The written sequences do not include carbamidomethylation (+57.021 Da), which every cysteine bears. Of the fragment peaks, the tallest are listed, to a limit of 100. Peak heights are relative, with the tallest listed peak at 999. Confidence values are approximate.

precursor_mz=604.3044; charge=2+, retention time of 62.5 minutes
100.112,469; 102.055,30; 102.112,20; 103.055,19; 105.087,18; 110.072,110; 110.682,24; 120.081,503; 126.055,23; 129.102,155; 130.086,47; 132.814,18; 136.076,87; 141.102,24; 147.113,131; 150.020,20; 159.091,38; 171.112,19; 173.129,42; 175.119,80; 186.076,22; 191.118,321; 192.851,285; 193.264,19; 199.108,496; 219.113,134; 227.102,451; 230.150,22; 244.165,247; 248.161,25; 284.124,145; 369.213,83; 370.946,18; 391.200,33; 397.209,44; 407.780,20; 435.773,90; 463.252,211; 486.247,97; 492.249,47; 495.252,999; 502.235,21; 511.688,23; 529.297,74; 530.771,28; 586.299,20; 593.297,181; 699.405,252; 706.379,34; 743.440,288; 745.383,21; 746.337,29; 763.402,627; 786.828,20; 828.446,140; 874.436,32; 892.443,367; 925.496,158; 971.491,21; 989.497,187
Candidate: FAPEGLTTM(+15.99)PK, 99%
Monoisotopic mass: 1206.5955 Da
From protein: Inter-alpha-trypsin inhibitor heavy chain H4 (ITIH4, Q14624)
Residues: 263-273
Taxon: Homo sapiens
Peak assignments: 102.055 -> imm. E | 120.081 -> imm. F | 129.102 -> y1-H2O | 130.086 -> y1-NH3 | 147.113 -> y1 | 171.112 -> internal-GL | 191.118 -> a2 | 199.108 -> internal-PE-CO | 219.113 -> b2 | 227.102 -> internal-PE | 244.165 -> y2 | 284.124 -> internal-PEG | 391.200 -> y3 | 397.209 -> internal-PEGL | 463.252 -> y9-CH4SO++ | 486.247 -> y9-H2O++ | 492.249 -> y4 | 495.252 -> y9++ | 502.235 -> b5 | 529.297 -> y5-CH4SO | 530.771 -> y10++ | 593.297 -> y5 | 699.405 -> y7-CH4SO | 706.379 -> y6 | 763.402 -> y7 | 828.446 -> y8-CH4SO | 874.436 -> y8-H2O | 892.443 -> y8 | 925.496 -> y9-CH4SO | 971.491 -> y9-H2O | 989.497 -> y9

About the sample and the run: Sample source (organism): Homo sapiens. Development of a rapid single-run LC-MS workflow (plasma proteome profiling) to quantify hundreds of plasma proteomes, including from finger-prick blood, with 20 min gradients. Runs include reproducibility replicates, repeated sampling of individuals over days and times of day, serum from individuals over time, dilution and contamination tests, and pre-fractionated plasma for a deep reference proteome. Fragmentation type: HCD.